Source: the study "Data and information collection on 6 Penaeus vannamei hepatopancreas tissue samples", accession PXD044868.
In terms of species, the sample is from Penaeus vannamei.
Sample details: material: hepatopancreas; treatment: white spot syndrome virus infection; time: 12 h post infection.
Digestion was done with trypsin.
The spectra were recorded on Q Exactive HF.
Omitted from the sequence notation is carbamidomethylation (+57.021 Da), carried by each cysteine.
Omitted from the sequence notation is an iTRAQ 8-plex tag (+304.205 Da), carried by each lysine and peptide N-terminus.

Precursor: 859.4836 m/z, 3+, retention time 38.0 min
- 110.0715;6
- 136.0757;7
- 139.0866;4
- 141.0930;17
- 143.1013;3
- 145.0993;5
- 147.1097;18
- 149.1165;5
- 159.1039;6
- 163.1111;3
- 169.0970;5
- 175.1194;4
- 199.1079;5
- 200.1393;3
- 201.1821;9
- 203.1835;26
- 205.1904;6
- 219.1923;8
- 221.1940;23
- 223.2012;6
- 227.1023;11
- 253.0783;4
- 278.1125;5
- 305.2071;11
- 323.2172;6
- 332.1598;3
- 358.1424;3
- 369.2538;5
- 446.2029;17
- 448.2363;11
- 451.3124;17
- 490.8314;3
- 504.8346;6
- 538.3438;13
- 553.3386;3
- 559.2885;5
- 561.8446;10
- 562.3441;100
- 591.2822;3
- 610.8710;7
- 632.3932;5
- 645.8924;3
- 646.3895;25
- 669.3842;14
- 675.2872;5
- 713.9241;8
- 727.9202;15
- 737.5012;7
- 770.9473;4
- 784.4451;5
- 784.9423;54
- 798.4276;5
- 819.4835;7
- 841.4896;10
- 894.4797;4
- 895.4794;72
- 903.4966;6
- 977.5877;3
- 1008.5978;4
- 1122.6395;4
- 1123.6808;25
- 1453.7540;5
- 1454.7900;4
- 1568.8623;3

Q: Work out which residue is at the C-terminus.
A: Lysine, i.e. K.

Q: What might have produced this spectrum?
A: KGTIDPAYNIPEMSK (prob. 99%)

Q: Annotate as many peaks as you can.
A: y1 at 451.3124 | y2 at 538.3438 | y3 at 669.3842 | y4 at 798.4276 | y5 at 895.4794 | y5^2+ at 448.2363 | y10 at 1453.7540 | b1 at 737.5012 | b1^2+ at 369.2538 | b4^2+ at 504.8346 | b5 at 1123.6808 | b5^2+ at 562.3441 | b6^2+ at 610.8710 | b7^2+ at 646.3895 | b8^2+ at 727.9202 | b9 at 1568.8623 | b9^2+ at 784.9423 | b10^2+ at 841.4896 | b5-18^2+ at 553.3386 | int(PA) at 169.0970 | int(PE-28) at 199.1079 | int(PE) at 227.1023 | int(YN) at 278.1125 | int(PAY) at 332.1598 | int(PEM) at 358.1424 | int(PAYN) at 446.2029 | immonium Y at 136.0757 | intact tag at 305.2071